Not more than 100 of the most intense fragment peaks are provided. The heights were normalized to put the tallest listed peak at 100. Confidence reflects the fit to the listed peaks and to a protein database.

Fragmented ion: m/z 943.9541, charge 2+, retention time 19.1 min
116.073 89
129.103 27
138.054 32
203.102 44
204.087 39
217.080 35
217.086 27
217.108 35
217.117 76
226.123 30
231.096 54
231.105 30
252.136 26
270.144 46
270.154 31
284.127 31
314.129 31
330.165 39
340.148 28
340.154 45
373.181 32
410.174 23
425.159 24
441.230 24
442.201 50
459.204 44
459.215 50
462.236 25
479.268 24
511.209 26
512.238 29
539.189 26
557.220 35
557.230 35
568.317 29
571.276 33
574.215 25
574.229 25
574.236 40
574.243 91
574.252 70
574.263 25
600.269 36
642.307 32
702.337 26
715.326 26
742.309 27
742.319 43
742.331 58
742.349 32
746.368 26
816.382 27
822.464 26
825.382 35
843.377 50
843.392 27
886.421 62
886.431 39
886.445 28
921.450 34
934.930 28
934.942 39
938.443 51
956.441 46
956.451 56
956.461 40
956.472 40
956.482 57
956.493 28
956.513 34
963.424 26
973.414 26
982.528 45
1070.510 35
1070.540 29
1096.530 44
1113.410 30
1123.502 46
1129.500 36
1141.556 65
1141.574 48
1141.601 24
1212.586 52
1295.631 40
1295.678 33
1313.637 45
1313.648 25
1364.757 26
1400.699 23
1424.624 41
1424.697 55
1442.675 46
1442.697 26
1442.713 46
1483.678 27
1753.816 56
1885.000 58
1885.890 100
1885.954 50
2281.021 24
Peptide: DKESNPATINAATELDTP - confident
Formula: C78H127N21O33
Source protein: Tenascin (TNC, P24821)
Peak labels: {"y2": 217.117, "y5": 574.263, "y7": 746.368, "y13": 1313.648, "y17++": 886.445, "b5": 574.243, "b7": 742.331, "b8": 843.377, "b9": 956.472, "b10": 1070.510, "b11": 1141.556, "b11++": 571.276, "b12": 1212.586, "b13": 1313.637, "b14": 1442.675, "b17++": 886.421, "y3-H2O": 314.129, "b2-H2O": 226.123, "b4-H2O": 442.201, "b5-NH3": 557.220, "b8-H2O": 825.382, "b9-H2O": 938.443, "b13-H2O": 1295.631, "b17-H2O": 1753.816, "precursor-H2O++": 934.942, "internal PAT-H2O": 252.136, "internal PAT": 270.144, "internal LDT": 330.165}

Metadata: Taxon: Homo sapiens. The sample: run type: fraction series; strain: IHW09052; material: HLA-homozygous B lymphoblastoid cells; medium: RPMI with 15% fetal bovine serum and sodium pyruvate; extract: HLA-DQ-bound peptides (SPVL3 antibody affinity eluate); fraction: RP-HPLC fraction 20. The peptides went into the measurement without being digested by a protease. Measured on TripleTOF 5600.